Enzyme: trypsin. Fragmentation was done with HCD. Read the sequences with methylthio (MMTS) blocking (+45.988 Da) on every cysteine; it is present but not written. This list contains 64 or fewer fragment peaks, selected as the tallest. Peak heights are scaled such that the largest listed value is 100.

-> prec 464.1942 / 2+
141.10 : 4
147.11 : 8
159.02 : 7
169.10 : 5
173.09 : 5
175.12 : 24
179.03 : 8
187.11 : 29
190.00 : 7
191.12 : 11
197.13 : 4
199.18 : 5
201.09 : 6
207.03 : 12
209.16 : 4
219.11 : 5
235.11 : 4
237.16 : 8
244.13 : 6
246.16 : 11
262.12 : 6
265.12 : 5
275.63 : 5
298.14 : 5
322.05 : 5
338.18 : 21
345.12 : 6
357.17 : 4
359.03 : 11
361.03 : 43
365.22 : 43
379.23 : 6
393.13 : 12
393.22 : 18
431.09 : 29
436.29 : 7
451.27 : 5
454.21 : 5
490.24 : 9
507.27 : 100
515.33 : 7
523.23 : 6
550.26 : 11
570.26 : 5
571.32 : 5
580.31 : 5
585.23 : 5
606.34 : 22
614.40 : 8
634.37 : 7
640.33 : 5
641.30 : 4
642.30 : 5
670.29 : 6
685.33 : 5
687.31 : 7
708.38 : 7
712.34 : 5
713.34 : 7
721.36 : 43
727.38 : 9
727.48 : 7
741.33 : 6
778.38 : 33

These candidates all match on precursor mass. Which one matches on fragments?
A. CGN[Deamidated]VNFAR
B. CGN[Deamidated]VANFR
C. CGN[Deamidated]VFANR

Candidate A, CGN[Deamidated]VNFAR.

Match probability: 99%
Peaks accounted for: 175.12 = y1 | 246.16 = y2 | 393.22 = y3 | 507.27 = y4 | 606.34 = y5 | 721.36 = y6 | 778.38 = y7 | 207.03 = b2 | 322.05 = b3 | 490.24 = y4-NH3 | 179.03 = a2